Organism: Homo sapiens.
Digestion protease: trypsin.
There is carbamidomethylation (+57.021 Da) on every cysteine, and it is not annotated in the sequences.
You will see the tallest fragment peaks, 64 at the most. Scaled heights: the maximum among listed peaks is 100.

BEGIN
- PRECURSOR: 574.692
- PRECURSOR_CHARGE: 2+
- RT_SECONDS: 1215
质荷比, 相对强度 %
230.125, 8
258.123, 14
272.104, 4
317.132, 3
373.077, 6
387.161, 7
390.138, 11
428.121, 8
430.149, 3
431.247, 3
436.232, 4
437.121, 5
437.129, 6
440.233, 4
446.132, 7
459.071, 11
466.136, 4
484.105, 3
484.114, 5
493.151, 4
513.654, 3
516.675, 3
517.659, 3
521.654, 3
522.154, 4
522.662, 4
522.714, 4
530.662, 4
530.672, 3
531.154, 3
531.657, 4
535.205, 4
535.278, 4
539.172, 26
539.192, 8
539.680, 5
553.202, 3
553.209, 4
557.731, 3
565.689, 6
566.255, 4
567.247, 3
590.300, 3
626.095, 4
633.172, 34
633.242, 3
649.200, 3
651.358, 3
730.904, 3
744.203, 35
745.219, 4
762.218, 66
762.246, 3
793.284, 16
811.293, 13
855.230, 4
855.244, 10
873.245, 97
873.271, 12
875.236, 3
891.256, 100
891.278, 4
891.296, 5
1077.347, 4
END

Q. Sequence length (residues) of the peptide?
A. 7 amino acid residues.

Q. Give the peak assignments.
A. 390.14 y2, 633.17 y3, 762.22 y4, 891.26 y5, 446.13 y5^2, 1077.35 y6, 539.17 y6^2, 258.12 b2, 387.16 b3, 744.20 y4-18, 873.25 y5-18, 437.13 y5-18^2, 530.66 y6-17^2, 230.13 a2, 565.69 precursor-18^2, 373.08 internal EY(+79.97)

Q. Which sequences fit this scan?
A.
* AWEEY(+79.97)Y(+79.97)K (99%)

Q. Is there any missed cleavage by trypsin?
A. No, none.

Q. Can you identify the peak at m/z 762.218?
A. The signal at m/z 762.218 is annotated y4: the last 4 residues (EYYK), charge 1+.

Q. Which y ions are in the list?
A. y2, y3, y4, y5 and y6.

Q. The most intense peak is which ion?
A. It is y5 at m/z 891.256: the last 5 residues (EEYYK), charge 1+.